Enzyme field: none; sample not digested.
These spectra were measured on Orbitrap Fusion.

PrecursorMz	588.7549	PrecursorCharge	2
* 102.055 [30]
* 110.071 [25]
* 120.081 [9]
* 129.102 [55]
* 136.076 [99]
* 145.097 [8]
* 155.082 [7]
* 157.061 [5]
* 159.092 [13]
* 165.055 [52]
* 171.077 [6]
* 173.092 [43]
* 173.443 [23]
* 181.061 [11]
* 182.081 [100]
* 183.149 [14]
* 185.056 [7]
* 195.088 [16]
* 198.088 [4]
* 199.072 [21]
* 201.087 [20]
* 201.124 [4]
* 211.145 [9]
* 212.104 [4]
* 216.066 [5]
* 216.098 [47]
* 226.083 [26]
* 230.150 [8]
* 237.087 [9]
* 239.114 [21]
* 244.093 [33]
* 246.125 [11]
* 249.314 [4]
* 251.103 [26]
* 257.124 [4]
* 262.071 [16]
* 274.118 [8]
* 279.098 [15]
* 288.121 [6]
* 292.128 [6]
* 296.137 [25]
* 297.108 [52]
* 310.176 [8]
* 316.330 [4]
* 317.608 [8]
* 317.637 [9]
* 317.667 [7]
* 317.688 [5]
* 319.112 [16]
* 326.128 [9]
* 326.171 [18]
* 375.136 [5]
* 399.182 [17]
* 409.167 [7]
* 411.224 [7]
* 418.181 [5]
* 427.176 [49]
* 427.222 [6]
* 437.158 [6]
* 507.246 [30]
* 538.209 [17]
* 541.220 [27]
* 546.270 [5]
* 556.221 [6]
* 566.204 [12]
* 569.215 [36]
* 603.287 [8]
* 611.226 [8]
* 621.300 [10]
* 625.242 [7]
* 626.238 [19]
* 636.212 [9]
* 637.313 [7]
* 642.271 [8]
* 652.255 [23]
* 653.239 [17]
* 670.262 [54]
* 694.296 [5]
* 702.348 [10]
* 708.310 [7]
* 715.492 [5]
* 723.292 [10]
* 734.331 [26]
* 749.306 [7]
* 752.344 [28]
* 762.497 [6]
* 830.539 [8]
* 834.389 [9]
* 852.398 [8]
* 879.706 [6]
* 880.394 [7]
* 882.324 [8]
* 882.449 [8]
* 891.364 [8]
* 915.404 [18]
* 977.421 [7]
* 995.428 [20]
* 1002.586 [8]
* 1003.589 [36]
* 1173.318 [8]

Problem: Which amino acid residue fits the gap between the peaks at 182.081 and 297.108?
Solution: The peaks are 115.027 apart, matching aspartate (D) with residue mass 115.027.

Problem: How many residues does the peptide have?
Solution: The peptide is 10 residues long.

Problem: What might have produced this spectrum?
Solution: NEMGHTPLDY
Confidence: 0.99

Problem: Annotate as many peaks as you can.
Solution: 182.08 is y1, 136.08 is imm Y, 670.26 is b6, 297.11 is y2, 427.18 is int. MGHT, 216.10 is a2, 569.22 is b5, 244.09 is b2, 507.25 is y4, 102.06 is imm E, 541.22 is a5, 226.08 is b2-H2O, 296.14 is int. GHT, 110.07 is imm H, 652.26 is b6-H2O, 995.43 is b9, 326.17 is int. PLD, 915.40 is y8-H2O, 653.24 is b6-NH3, 279.10 is y2-H2O, 326.13 is int. MGH, 642.27 is a6, 880.39 is b8, 749.31 is b7-H2O, 977.42 is b9-H2O, 427.22 is int. TPLD, 375.14 is b3

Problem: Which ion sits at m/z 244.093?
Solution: The peak at m/z 244.093 is assigned to b2, which represents the first 2 residues (NE), charge 1+.

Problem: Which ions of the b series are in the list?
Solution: b2, b3, b5, b6, b8 and b9.